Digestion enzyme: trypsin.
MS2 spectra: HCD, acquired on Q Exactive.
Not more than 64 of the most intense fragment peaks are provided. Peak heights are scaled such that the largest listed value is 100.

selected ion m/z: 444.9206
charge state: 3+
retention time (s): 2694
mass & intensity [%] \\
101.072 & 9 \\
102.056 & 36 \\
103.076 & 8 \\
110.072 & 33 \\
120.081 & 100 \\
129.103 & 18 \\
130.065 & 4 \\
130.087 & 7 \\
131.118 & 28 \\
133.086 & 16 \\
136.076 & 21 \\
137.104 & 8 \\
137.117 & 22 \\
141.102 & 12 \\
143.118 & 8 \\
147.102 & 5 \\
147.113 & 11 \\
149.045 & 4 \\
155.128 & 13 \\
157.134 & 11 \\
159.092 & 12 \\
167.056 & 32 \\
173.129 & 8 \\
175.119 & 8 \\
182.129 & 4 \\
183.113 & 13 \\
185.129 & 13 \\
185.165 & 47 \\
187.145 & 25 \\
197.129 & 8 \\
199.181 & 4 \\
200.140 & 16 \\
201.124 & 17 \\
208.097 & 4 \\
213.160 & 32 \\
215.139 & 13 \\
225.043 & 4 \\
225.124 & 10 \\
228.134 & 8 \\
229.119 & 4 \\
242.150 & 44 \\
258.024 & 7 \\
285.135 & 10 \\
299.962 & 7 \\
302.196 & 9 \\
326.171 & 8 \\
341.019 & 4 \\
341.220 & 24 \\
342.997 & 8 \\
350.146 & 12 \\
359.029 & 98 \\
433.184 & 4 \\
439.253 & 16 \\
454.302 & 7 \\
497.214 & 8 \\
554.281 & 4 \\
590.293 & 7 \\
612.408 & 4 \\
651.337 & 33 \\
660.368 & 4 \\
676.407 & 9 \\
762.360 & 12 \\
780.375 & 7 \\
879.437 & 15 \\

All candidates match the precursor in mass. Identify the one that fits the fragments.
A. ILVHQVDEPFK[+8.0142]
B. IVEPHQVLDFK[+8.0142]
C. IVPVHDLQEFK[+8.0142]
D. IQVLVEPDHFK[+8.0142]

The peptide is IQVLVEPDHFK[+8.0142] (D). Matched fragment ions of the b and y series: 2 for A, 4 for B, 3 for C and 11 for D.

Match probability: 0.99
Labelled peaks: imm F (120.081); b2 (242.150); imm E (102.056); imm H (110.072); y5 (651.337); b3 (341.220); y1-H2O (137.117); y3 (439.253); y7 (879.437); y1 (155.128); int. PDH (350.146); y6-H2O (762.360); b2-NH3 (225.124); y2 (302.196); imm Q (101.072); int. PDHF (497.214); y5++ (326.171); y6 (780.375); b4 (454.302); y4 (554.281)